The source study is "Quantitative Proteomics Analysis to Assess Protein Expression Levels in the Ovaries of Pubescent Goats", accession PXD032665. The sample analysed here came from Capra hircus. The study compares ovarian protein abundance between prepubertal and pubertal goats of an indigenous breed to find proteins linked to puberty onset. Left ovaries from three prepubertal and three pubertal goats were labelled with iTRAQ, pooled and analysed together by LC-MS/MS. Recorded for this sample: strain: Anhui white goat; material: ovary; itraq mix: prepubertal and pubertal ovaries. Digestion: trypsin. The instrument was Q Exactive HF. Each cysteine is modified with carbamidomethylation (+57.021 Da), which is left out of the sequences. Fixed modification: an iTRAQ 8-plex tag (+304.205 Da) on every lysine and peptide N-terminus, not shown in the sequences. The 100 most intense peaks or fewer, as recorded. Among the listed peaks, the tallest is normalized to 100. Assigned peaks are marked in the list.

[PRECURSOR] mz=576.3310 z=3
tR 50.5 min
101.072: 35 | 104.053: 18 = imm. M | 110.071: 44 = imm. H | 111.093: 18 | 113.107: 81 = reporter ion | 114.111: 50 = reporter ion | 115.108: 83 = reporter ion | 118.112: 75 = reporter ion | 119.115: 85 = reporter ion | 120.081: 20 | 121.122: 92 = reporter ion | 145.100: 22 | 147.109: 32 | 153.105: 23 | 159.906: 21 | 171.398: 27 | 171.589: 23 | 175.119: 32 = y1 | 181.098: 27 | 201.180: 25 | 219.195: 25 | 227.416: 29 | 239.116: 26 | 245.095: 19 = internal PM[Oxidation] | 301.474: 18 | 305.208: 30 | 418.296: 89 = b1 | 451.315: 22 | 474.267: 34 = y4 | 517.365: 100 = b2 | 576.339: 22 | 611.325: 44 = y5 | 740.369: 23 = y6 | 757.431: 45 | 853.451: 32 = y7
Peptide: IVPM[Oxidation]LLEHGLER - 99%
Mods: oxidation on M4
Molecular formula: C70[13C]7H131N20[15N]O21S
Precursor error: -2.5 ppm
Intensity explained: 65%
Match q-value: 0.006
Protein's organism: Capra hircus
Measured neutral mass: 1725.971 Da